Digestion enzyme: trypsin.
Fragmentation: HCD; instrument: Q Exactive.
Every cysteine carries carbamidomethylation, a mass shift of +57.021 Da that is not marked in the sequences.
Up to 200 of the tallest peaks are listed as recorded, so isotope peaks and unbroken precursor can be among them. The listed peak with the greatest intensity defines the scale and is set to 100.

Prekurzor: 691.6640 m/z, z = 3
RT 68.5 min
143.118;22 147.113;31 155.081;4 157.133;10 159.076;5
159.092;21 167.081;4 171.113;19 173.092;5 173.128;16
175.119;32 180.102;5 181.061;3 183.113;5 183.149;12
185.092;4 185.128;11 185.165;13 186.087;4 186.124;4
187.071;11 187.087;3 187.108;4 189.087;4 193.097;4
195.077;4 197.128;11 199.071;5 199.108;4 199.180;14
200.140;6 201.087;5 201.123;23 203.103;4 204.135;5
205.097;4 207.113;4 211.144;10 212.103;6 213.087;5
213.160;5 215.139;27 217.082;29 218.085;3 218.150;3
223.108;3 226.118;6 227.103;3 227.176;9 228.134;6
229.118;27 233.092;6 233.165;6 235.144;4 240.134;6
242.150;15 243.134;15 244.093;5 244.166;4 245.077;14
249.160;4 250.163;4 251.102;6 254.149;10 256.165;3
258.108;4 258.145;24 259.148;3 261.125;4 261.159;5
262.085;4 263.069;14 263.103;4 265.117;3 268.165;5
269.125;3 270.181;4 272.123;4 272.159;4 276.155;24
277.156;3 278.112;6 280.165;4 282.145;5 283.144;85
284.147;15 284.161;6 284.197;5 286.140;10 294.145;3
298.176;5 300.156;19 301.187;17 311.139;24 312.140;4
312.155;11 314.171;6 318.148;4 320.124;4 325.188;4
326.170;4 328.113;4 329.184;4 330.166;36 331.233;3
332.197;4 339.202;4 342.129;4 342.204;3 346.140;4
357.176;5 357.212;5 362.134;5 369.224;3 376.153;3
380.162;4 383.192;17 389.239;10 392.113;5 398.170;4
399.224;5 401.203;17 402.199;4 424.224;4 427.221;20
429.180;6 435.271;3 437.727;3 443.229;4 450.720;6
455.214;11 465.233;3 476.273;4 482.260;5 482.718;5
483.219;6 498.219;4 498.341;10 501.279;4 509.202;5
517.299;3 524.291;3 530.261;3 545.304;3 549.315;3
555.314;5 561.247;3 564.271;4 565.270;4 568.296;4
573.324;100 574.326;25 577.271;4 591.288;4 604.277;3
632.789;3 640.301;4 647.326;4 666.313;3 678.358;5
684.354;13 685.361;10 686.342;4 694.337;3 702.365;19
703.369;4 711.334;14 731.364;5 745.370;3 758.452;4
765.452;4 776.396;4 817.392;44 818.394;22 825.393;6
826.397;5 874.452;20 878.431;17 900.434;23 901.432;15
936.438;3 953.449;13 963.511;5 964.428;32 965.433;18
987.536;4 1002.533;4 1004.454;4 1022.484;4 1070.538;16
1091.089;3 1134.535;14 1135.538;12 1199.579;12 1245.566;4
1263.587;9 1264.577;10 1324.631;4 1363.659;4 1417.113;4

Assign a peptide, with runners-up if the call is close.
FYSELAVEGLM(ox)DEPSLEK
Match confidence: 0.99

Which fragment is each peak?
mz,ion
147.113,y1
258.145,y2-H2O
259.148,y2-H2O isotope
276.155,y2
277.156,y2 isotope
280.165,internal-PSL-H2O
282.145,internal-AVE-H2O
283.144,a2
284.147,a2 isotope
284.197,internal-LAV
286.140,internal-VEG
298.176,internal-PSL
300.156,internal-AVE
311.139,b2
312.140,b2 isotope
312.155,internal-SEL-H2O
314.171,internal-ELA
318.148,internal-GLM(ox)
330.166,internal-SEL
342.129,internal-DEP
357.176,internal-AVEG
376.153,internal-LM(ox)D
380.162,b3-H2O
389.239,y3
392.113,internal-M(ox)DE
398.170,b3
399.224,internal-VEGL
401.203,internal-SELA
427.221,internal-EPSL
450.720,y8-CH4SO++
476.273,y4
482.718,y8++
483.219,y8++ isotope
509.202,b4-H2O
555.314,y5-H2O
573.324,y5
574.326,y5 isotope
640.301,b5
684.354,y6-H2O
685.361,y6-H2O isotope
702.365,y6
703.369,y6 isotope
711.334,b6
817.392,y7
818.394,y7 isotope
900.434,y8-CH4SO
901.432,y8-CH4SO isotope
964.428,y8
965.433,y8 isotope
1070.538,y10-CH4SO
1134.535,y10
1135.538,y10 isotope
1199.579,y11-CH4SO
1245.566,y11-H2O
1263.587,y11

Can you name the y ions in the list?
y1, y2, y3, y4, y5, y6, y7, y8, y10 and y11.

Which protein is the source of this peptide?
Extracellular solute-binding protein family 1 (Cthe_1020, A3DE73, Acetivibrio thermocellus), residues 257 to 274.